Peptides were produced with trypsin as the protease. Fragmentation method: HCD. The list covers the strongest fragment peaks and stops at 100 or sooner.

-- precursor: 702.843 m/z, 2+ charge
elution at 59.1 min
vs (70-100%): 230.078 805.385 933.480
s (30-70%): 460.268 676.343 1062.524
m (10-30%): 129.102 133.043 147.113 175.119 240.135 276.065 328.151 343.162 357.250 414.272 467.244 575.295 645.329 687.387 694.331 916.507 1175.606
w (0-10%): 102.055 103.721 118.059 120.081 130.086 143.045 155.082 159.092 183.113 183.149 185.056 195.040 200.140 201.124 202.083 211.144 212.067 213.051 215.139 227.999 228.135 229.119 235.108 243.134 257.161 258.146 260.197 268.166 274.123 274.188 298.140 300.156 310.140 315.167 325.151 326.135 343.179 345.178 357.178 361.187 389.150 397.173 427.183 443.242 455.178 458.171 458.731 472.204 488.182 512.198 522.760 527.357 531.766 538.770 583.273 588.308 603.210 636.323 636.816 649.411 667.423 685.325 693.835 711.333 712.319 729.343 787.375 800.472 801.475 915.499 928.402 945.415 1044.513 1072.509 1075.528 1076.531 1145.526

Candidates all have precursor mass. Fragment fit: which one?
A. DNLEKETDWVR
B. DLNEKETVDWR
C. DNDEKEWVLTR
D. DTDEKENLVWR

A fits best.

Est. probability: 99%
Explained peaks:
175.119 → y1+
274.188 → y2+
460.268 → y3+
575.295 → y4+
676.343 → y5+
805.385 → y6+
933.480 → y7+
467.244 → y7++
1062.524 → y8+
531.766 → y8++
1175.606 → y9+
588.308 → y9++
645.329 → y10++
230.078 → b2+
343.162 → b3+
472.204 → b4+
729.343 → b6+
945.415 → b8+
257.161 → y2-NH3+
443.242 → y3-NH3+
787.375 → y6-H2O+
458.731 → y7-NH3++
1044.513 → y8-H2O+
522.760 → y8-H2O++
636.323 → y10-H2O++
636.816 → y10-NH3++
212.067 → b2-H2O+
213.051 → b2-NH3+
325.151 → b3-H2O+
326.135 → b3-NH3+
455.178 → b4-NH3+
583.273 → b5-NH3+
711.333 → b6-H2O+
712.319 → b6-NH3+
202.083 → a2+
315.167 → a3+
693.835 → parent-H2O++
694.331 → parent-NH3++
200.140 → internal-NL-CO
215.139 → internal-LE-CO
228.135 → internal-NL
240.135 → internal-EK-H2O
243.134 → internal-LE
258.146 → internal-EK
357.178 → internal-NLE
102.055 → imm E
159.092 → imm W